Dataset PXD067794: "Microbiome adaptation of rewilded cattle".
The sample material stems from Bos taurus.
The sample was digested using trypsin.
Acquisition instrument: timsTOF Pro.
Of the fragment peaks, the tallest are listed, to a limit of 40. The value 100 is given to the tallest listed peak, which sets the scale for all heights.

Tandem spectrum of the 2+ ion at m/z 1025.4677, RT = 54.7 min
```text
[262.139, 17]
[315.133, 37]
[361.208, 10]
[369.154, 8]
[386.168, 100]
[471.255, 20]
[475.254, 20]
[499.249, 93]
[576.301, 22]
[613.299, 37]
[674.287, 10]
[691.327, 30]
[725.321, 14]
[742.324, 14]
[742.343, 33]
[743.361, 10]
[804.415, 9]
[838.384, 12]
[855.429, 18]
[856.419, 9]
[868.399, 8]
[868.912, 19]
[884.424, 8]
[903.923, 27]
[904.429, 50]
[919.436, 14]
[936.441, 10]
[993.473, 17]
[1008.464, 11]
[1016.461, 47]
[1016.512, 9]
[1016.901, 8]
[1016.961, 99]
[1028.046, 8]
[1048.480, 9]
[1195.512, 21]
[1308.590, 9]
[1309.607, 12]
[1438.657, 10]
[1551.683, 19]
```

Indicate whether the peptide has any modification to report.
Modified: yes (oxidation on M9).

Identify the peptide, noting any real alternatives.
NEAAINEIM[Oxidation]EDLDTNVDK
P(correct): 99%
Could also be: none in contention

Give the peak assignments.
y2 = 262.139, b3 = 315.133, y3 = 361.208, b4 = 386.168, a5 = 471.255, y4 = 475.254, b5 = 499.249, y5 = 576.301, b6 = 613.299, y6-17 = 674.287, y6 = 691.327, b7-17 = 725.321, b7 = 742.343, y7 = 804.415, b8-17 = 838.384, b8 = 855.429, y15^2+ = 868.399, y16^2+ = 903.923, y16^2+ isotope = 904.429, y8 = 919.436, parent-64^2+ = 993.473, parent-18^2+ = 1016.461, parent-17^2+ = 1016.961, y9 = 1048.480, y10 = 1195.512, y11 = 1308.590, y13 = 1551.683